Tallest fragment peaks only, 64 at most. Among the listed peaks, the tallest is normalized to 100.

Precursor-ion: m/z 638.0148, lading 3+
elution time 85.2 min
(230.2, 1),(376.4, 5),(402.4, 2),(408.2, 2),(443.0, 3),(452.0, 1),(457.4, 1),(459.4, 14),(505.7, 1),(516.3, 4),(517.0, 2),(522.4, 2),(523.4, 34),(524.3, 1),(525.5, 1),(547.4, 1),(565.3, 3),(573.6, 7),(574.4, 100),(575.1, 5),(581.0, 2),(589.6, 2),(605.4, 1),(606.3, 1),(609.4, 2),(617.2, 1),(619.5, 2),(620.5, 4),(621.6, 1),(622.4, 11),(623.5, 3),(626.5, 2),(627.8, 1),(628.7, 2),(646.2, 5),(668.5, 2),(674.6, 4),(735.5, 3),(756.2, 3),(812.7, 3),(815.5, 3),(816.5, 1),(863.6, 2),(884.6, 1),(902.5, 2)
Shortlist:
- (+229.16)-INPNFSFQLGYLNR [high, 90%]
Modifications: a TMT 6/10/11-plex tag on the N-terminus; Intensity explained: 18%; Bonds covered: 7 of 13; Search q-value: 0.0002
Ions assigned:
b7-H2O++: 516.3
y4: 565.3
y5: 622.4
y5 13C: 623.5
b9++: 646.2
b10++: 674.6
y6: 735.5
b11++: 756.2
b12++: 812.7
b5: 815.5
b5 13C: 816.5
y7: 863.6

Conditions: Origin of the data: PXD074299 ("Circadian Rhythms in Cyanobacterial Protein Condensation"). Organism: Synechococcus elongatus PCC 7942 = FACHB-805. Recorded for this sample: strain: PCC 7942; time: dusk; extract: insoluble pellet fraction. The proteins had been digested by trypsin. Instrument: Orbitrap Fusion Lumos (fragmentation by CID). Fragments were measured at unit resolution, so match them within 0.5 m/z.